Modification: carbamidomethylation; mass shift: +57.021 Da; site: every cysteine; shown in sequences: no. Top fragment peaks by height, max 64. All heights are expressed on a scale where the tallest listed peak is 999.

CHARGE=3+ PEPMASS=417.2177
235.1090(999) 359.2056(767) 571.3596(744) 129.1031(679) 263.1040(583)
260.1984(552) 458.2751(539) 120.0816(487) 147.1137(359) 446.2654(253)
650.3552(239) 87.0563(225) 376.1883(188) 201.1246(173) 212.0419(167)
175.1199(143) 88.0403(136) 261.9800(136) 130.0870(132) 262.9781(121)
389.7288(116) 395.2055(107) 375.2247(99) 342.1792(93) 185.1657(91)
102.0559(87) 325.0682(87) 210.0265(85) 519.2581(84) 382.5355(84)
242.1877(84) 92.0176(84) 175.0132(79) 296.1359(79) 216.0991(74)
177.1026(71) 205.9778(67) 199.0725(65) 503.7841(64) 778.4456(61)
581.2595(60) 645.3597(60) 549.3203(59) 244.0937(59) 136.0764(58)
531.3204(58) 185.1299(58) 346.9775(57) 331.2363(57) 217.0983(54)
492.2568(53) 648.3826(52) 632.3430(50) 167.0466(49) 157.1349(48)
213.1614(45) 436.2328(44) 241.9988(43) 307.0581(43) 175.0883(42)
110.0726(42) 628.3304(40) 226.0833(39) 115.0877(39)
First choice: NEDIKGFADLK
Match confidence: very high
Competing matches: none found
PTMs: none
Intensity explained: 36%
Bonds covered: 7 of 10
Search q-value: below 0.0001
Order not shown by the fragments: N1-E2, D3-I4, G6-F7
Peak assignments: y(1) = 147.1137, y(2) = 260.1984, y(3) = 375.2247, y(4) = 446.2654, y(6) = 650.3552, y(7) = 778.4456, y(7)^2 = 389.7288, y(9)^2 = 503.7841, b(2) = 244.0937, y(1)-H2O = 129.1031, y(1)-NH3 = 130.0870, y(2)-H2O = 242.1877, y(6)-H2O = 632.3430, b(2)-H2O = 226.0833, a(1) = 87.0563, a(2) = 216.0991, Imm-D = 88.0403, Imm-E = 102.0559, Imm-F = 120.0816

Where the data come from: For digestion, trypsin was used. The instrument used was Q Exactive.